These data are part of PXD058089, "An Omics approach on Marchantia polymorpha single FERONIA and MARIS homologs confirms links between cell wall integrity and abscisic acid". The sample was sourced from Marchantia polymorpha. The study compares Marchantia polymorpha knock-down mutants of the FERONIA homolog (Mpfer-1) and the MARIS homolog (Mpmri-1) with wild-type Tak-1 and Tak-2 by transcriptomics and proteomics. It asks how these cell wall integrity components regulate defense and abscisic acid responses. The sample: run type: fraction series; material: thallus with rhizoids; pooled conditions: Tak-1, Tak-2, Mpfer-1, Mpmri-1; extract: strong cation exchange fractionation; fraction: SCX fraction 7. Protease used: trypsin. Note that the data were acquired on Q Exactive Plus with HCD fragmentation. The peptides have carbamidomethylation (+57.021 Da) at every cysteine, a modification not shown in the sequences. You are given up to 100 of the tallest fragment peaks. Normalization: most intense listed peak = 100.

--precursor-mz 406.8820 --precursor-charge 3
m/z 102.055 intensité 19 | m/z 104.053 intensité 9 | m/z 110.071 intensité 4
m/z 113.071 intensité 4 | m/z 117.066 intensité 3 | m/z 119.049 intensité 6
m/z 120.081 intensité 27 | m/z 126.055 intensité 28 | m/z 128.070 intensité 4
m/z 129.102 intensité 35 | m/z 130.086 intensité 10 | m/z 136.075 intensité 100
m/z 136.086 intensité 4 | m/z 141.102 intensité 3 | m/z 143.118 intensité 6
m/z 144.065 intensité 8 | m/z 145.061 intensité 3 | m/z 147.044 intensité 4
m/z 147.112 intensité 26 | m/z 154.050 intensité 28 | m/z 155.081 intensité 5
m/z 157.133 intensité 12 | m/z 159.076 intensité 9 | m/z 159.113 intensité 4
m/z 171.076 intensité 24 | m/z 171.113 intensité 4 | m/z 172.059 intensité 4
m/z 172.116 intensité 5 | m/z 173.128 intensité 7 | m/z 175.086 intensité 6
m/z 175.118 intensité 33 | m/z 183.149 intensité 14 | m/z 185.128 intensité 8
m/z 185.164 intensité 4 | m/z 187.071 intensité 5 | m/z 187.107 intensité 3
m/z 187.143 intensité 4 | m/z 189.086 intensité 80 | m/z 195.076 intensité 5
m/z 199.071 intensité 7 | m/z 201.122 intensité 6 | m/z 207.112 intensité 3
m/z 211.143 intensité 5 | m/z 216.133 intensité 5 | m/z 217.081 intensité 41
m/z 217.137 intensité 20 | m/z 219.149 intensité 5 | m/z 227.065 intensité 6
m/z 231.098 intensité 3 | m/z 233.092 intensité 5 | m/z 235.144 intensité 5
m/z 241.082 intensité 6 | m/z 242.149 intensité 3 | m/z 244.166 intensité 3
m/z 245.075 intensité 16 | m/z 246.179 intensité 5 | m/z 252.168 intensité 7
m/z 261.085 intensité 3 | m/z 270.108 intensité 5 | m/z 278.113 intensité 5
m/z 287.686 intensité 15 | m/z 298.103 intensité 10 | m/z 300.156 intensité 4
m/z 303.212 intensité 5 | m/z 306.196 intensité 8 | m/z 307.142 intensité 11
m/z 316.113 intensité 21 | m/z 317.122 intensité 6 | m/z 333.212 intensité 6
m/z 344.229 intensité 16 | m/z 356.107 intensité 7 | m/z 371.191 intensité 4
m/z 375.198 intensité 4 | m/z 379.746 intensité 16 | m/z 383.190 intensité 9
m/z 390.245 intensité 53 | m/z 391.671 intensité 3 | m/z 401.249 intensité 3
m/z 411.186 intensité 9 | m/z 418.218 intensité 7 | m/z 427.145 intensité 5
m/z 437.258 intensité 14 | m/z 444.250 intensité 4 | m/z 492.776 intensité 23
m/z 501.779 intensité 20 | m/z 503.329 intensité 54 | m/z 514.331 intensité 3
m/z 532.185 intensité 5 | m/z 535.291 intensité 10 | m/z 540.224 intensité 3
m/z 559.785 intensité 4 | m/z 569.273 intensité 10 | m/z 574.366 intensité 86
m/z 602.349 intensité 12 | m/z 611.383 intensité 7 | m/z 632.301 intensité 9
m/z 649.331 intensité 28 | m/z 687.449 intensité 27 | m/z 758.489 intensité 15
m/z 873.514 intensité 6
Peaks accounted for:
  175.118 y1+
  303.212 y2+
  390.245 y3+
  503.329 y4+
  252.168 y4++
  574.366 y5+
  287.686 y5++
  687.449 y6+
  344.229 y6++
  758.489 y7+
  379.746 y7++
  873.514 y8+
  437.258 y8++
  501.779 y9++
  217.081 b2+
  532.185 b5+
  492.776 y9-H2O++
  199.071 b2-H2O+
  189.086 a2+
  157.133 int(AL-CO)
  159.076 int(DA-CO)
  173.128 int(IS-CO)
  185.128 int(AL)
  187.071 int(DA)
  201.122 int(IS)
  216.133 int(SK)
  227.065 int(ED-H2O)
  245.075 int(ED)
  298.103 int(EDA-H2O)
  300.156 int(DAL)
  316.113 int(EDA)
  371.191 int(DALA)
  102.055 imm. E
ID: SEEDALAISKR (confidence 99%)
Elemental formula: C50H87N15O20
Monoisotopic mass: 1217.6252 Da
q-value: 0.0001
Protein: Carbamoyl phosphate synthase arginine-specific large chain, chloroplastic (Mp_4g19600, A0AAF6BBN6)
Protein positions: 824-834
Order not fixed by the main ion series: S1-E2